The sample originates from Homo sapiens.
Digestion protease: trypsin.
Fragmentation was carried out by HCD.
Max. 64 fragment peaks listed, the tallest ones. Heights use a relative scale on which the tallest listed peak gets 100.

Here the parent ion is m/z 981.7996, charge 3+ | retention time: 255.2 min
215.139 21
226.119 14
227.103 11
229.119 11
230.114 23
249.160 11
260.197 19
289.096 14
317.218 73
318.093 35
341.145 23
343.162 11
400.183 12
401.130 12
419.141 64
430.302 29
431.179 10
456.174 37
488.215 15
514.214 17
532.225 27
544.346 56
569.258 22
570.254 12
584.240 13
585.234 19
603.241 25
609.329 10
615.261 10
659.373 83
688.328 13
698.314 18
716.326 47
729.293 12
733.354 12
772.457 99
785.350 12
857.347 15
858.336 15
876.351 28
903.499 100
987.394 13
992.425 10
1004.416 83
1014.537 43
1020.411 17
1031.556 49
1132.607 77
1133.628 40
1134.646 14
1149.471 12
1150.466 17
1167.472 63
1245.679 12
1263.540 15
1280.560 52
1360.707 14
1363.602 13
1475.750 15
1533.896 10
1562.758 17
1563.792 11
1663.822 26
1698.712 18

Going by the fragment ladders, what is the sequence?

At charge 3+, a precursor m/z of 981.7996 gives a neutral mass of 2942.377 Da.

y series, read from the C-terminus, beginning at water plus a proton (19.018):
y2 260.197: +241.179 = possibly K + L/I (order not shown)
y3 317.218: +57.021 = G
y4 430.302: +113.084 = L/I
y5 544.346: +114.044 = N
y6 659.373: +115.027 = D
y7 772.457: +113.084 = L/I
y8 903.499: +131.042 = M
y9 1031.556: +128.057 = Q
y10 1132.607: +101.051 = T
y11 1245.679: +113.072 = L/I
y12 1360.707: +115.028 = D
y13 1475.750: +115.043 = D
y15 1663.822: +188.072 = possibly G + M, or S + T (order not shown)
Final y -> MH+: 1279.56 = residues left unassigned

We read the b series from the N-terminus, starting from a proton (1.007):
b(n) 488.215: +487.208 = residues left unassigned
b(n) 603.241: +115.026 = D
b(n) 716.326: +113.085 = L/I
b(n) 876.351: +160.025 = C(+57.02)
b(n) 1004.416: +128.065 = Q
b(n) 1167.472: +163.056 = Y
b(n) 1280.560: +113.088 = L/I
b(n) 1698.712: +418.152 = residues left unassigned

Result: [487.208]DLC[Carbamidomethyl]QYL[188.072]DDLTQMLDNLG[241.179], incomplete where a mass is shown. I and L are not distinguished.

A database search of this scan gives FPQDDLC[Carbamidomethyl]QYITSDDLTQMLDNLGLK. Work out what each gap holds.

The gap of 487.208 is FPQD, calculated 487.207.
The gap of 188.072 is TS, calculated 188.080.
The gap of 241.179 is LK, calculated 241.179.
Whole peptide: calculated 2942.368 Da, measured 2942.377.

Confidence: secure, 98%
Interpreted peaks:
260.197  y2
317.218  y3
430.302  y4
544.346  y5
659.373  y6
772.457  y7
903.499  y8
1031.556  y9
1132.607  y10
1245.679  y11
1360.707  y12
1475.750  y13
1663.822  y15
488.215  b4
603.241  b5
716.326  b6
876.351  b7
1004.416  b8
1167.472  b9
1280.560  b10
1698.712  b14
1014.537  y9-NH3
585.234  b5-H2O
698.314  b6-H2O
987.394  b8-NH3
1149.471  b9-H2O
1263.540  b10-NH3
1363.602  b11-H2O
688.328  a6
215.139  internal IT
226.119  internal PQ
229.119  internal DL
230.114  internal TQ
289.096  internal C[Carbamidomethyl]Q
318.093  internal SDD
341.145  internal PQD
343.162  internal LDN
400.183  internal DNLG
419.141  internal TSDD
431.179  internal SDDL
456.174  internal PQDD
569.258  internal PQDDL
729.293  internal PQDDLC[Carbamidomethyl]